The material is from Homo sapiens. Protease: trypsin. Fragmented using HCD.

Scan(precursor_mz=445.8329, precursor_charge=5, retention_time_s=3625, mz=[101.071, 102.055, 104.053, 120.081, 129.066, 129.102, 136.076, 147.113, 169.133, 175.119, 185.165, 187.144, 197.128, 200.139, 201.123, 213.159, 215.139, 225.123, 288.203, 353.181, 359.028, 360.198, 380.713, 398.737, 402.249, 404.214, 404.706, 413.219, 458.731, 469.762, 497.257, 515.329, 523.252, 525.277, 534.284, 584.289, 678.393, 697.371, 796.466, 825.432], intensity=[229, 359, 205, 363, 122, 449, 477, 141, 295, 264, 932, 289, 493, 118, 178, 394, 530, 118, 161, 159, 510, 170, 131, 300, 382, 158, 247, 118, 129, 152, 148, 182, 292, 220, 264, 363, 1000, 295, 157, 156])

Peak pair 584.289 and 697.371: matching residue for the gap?
The gap comes to 113.082. The residue that fits is leucine or isoleucine (L/I), residue mass 113.084.

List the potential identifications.
1) KKMEGDLNEIEIQLSHANR, probability 0.99

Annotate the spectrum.
- 129.102: b(2)^2
- 584.289: y(5)
- 102.055: immonium E
- 697.371: y(6)
- 523.252: b(9)^2
- 175.119: y(1)
- 534.284: y(9)^2
- 404.706: y(7)-NH3^2
- 101.071: immonium Q
- 525.277: y(9)-H2O^2
- 104.053: immonium M
- 360.198: y(3)
- 404.214: y(7)-H2O^2
- 825.432: y(7)
- 469.762: y(8)^2
- 497.257: y(4)
- 458.731: b(8)^2
- 413.219: y(7)^2